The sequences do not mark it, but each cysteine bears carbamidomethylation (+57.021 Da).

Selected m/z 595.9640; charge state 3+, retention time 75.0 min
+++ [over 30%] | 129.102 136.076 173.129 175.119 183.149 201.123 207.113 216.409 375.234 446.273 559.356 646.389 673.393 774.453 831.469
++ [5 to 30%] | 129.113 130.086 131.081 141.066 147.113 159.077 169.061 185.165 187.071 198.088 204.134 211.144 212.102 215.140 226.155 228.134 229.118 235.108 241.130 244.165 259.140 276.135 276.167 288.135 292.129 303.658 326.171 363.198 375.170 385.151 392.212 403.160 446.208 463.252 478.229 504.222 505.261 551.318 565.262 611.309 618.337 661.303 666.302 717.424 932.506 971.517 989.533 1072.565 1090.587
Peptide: EGFSFQTGTGGASLAVTR
Confidence: very strong
Chemical formula: C77H120N22O27; Theoretical neutral mass: 1784.8693 Da; Matched intensity: 54%; Bonds covered: 12 of 17; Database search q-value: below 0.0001; Measured neutral mass: 1784.870 Da
Annotated peaks:
ion	m/z
imm R	129.113
a2	159.077
b2-H2O	169.061
internal-SL-CO	173.129
y1	175.119
b2	187.071
internal-SL	201.123
internal-FS-CO	207.113
internal-FS	235.108
y2-NH3	259.140
internal-FQ	276.135
y2	276.167
internal-GFS	292.129
y3	375.234
b4-H2O	403.160
y4	446.273
y5	559.356
y6	646.389
y7	717.424
y8	774.453
y9	831.469
y11-H2O	971.517
y11	989.533
y12-H2O	1072.565
y12	1090.587
Likely co-fragmented peptide: VEPKPIDIGDYQFGFHDDVKPIASTGK, 5+, precursor 595.51. Ions: y1 147.113, y2 204.134, b2 229.118, b3 326.171, y4 392.212, y5 463.252, b5 551.318, y7 673.393

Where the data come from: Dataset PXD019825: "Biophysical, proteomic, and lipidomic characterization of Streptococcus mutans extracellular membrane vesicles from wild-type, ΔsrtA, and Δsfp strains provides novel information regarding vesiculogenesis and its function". Species sampled: Streptococcus mutans serotype C. Sample conditions: material: cytoplasmic membrane; medium: Terleckyj defined medium; genotype: wild type. Digestion: trypsin. Tandem mass spectra were obtained on Q Exactive HF.